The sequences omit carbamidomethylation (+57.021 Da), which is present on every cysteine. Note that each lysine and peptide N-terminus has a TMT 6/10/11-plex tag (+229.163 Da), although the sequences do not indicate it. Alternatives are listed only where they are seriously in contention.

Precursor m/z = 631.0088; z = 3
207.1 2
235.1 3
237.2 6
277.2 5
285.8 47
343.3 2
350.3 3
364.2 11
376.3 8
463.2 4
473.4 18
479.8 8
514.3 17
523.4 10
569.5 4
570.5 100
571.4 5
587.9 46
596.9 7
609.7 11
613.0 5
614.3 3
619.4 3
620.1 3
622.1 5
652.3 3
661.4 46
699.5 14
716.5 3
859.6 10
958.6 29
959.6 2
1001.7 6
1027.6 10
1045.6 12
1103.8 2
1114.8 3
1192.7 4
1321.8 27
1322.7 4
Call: EEELEVSFEPPK (99%)
Mods: only the fixed ones | Elemental formula: C80[13C]8H137N15[15N]2O28 | Share of listed intensity explained: 85% | Backbone bonds with an ion: 7 of 11 | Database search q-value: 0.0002 | From protein: 2'-5'-oligoadenylate synthase 2 (OAS2, P29728) | Protein positions: 447-458 | Protein's organism: Homo sapiens | Observed mass: 1890.005 Da | Order not fixed by the main ion series: E1-E5
Labelled peaks: y1 +K at 376.3, y2 +P at 473.4, y2++ at 237.2, y3 +P at 570.5, y3++ at 285.8, y4 +E at 699.5, y4++ at 350.3, b5 at 859.6, b6 +V at 958.6, b6++ at 479.8, b7 +S at 1045.6, b7++ at 523.4, b8 +F at 1192.7, b8++ at 596.9, b9 +E at 1321.8, b9++ at 661.4, b7-H2O at 1027.6, b7-H2O++ at 514.3, b8-H2O++ at 587.9, b9-H2O++ at 652.3, y3 isotope at 571.4, b6 isotope at 959.6, b9 isotope at 1322.7

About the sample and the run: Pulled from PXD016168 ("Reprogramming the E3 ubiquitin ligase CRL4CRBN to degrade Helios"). The analysed material came from Homo sapiens. The study develops small-molecule molecular glues that reprogram the CRL4-CRBN E3 ligase to degrade the Treg transcription factor Helios. Global proteomics in Jurkat cells treated with DMSO (triplicate) or 1 µM of compound ALV1 or ALV2 for 4 hours assesses degradation selectivity, with all conditions multiplexed in one TMT 11-plex pool analysed as 24 fractions. The sample: run type: fraction series; strain: Jurkat; material: cells; health: T-cell acute lymphoblastic leukemia cell line; time: 4 hours; tmt channels: vehicle (DMSO) x3, ALV1 1 µM, ALV2 1 µM; fraction: 18. Protease for the digest: trypsin. MS instrument: Orbitrap Fusion Lumos | fragmentation: CID. Fragment tolerance: 0.5 m/z.